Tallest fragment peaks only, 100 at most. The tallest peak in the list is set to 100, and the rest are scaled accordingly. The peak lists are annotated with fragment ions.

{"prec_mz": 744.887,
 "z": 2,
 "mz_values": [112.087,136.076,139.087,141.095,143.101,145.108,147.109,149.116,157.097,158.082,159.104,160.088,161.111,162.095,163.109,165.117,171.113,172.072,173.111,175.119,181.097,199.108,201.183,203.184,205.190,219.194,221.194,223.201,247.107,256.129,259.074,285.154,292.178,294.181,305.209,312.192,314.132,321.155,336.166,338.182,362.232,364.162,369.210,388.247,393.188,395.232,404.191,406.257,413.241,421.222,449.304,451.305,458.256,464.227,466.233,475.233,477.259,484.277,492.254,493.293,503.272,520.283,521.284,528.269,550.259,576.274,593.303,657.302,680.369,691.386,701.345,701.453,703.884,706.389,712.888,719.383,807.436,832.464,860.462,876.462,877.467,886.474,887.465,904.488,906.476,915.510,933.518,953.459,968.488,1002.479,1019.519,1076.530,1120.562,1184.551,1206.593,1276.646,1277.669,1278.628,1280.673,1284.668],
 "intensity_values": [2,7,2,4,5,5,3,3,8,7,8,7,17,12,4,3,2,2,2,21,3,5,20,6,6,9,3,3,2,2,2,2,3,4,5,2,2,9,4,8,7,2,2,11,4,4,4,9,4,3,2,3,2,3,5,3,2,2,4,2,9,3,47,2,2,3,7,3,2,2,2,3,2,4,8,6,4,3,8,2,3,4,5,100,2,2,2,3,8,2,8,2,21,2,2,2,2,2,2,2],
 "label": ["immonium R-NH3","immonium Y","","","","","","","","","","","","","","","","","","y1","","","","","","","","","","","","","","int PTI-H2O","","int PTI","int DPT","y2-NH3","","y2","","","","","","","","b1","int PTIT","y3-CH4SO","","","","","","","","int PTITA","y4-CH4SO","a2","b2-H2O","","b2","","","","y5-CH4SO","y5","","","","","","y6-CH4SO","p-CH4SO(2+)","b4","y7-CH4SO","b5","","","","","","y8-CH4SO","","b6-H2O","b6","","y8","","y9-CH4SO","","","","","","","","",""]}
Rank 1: (itraq8)-TDPTITAM(ox)YR (confident)
Modifications: an iTRAQ 8-plex tag on the N-terminus and oxidation on M8
Molecular formula: C57[13C]7H105N16[15N]O21S
Matched intensity: 49%
Cleavages seen: 7 of 9
Protein: Uncharacterized protein (PTTT1_LOCUS23748, A0A8J9S9J5)
Order not shown by the fragments: P3-T4, A7-M8

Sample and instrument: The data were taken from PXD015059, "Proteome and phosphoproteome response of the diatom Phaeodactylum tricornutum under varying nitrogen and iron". Organism(s): Phaeodactylum tricornutum. Sample details: material: cells. Enzymatic digestion was performed using trypsin. Acquisition was done on LTQ Orbitrap Velos.